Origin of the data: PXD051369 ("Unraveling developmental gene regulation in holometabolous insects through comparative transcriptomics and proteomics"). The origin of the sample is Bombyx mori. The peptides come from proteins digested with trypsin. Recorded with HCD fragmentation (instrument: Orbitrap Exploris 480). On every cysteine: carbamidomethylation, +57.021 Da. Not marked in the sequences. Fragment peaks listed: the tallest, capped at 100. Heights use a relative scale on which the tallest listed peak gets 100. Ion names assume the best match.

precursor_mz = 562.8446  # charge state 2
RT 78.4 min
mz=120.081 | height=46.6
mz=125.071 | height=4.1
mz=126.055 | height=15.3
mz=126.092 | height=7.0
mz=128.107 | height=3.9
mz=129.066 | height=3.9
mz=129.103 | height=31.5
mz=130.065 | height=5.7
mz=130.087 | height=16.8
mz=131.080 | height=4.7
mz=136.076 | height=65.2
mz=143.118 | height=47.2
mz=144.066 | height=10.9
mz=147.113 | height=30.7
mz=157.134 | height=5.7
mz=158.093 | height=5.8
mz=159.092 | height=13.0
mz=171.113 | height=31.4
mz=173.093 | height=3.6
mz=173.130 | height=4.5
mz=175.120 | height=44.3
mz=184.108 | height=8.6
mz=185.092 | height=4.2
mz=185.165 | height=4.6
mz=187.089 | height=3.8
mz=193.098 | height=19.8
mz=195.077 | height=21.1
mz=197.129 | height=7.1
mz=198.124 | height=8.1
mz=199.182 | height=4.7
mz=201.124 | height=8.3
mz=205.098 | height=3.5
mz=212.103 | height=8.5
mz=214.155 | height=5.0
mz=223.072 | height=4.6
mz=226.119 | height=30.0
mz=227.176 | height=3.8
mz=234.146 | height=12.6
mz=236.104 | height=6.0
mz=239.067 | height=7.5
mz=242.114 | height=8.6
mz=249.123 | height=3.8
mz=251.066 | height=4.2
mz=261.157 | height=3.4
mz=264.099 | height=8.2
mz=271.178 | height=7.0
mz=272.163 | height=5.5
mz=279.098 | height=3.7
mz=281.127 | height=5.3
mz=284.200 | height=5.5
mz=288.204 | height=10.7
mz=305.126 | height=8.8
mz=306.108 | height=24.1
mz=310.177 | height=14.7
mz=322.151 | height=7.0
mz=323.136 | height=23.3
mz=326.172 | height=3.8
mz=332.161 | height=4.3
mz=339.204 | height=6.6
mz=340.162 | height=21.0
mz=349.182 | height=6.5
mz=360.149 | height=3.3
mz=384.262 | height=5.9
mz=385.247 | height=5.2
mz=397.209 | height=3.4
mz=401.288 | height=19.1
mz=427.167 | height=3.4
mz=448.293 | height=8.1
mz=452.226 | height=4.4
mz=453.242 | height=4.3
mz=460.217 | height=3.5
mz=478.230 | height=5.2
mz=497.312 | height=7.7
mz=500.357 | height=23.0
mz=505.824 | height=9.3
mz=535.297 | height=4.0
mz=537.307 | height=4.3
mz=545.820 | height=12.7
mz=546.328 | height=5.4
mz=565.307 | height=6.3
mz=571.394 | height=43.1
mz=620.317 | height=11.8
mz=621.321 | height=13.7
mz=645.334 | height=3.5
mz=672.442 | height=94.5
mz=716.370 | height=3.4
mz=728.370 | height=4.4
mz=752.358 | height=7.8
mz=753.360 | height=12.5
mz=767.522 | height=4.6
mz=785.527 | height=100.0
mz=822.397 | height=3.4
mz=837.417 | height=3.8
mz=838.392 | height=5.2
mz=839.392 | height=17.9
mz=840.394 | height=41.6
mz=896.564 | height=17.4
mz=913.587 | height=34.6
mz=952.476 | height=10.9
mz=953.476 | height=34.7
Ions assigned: [(175.12, "y1"), (288.20, "y2"), (401.29, "y3"), (500.36, "y4"), (571.39, "y5"), (672.44, "y6"), (785.53, "y7"), (913.59, "y8"), (505.82, "y9++"), (212.10, "b2"), (340.16, "b3"), (453.24, "b4"), (158.09, "y1-NH3"), (271.18, "y2-NH3"), (384.26, "y3-NH3"), (767.52, "y7-H2O"), (896.56, "y8-NH3"), (448.29, "y8-H2O++"), (497.31, "y9-NH3++"), (195.08, "b2-NH3"), (322.15, "b3-H2O"), (323.14, "b3-NH3"), (184.11, "a2"), (272.16, "internal TAV"), (284.20, "internal AVI"), (339.20, "internal PQL"), (385.25, "internal LTAV")]
Candidate sequences: {"NPQLTAVIIR": "99%"}
Modifications: none
Share of listed intensity explained: 40%
Bonds covered: 9 of 9
Protein match: Serpin-31 (100272195, C0J8I0)
Position in protein: 111-120
Observed mass: 1123.675 Da